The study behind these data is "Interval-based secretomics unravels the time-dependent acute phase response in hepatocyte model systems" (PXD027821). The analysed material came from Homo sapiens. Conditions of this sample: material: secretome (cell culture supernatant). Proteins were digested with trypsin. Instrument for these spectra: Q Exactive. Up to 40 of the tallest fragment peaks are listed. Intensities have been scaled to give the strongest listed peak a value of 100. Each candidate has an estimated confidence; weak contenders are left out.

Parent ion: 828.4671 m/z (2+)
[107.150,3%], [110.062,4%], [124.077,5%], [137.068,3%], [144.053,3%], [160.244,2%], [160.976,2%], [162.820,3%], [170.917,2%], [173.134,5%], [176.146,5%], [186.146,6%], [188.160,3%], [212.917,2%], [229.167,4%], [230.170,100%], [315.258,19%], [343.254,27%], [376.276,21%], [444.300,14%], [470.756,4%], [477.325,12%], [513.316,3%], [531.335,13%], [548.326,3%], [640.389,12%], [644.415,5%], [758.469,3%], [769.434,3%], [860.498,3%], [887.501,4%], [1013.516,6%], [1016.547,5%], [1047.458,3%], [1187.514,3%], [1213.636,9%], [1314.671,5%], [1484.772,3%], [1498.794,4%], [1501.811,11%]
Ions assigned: 230.170 cleaved tag, 343.254 b1, 376.276 y1, 315.258 a1, 444.300 b2, 531.335 b3, 477.325 y2, 640.389 y3, 644.415 b4, 1016.547 b7, 887.501 b6, 758.469 b5, 513.316 b3-H2O, 769.434 y4
Peptide: (tmt)-LTSLNEEYTK(tmt)
Assignment confidence: 0.99
Mods: a TMT 6/10/11-plex tag on the N-terminus and a TMT 6/10/11-plex tag on K10
Chemical formula: C68[13C]8H124N14[15N]2O24
Calculated mass: 1654.9183 Da
Explained intensity: 69%
Cleavages seen: 9 of 9
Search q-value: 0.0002
Protein match: DNA mismatch repair protein Msh2 (MSH2, P43246)
Organism: Homo sapiens
Residues whose order the peaks leave open: none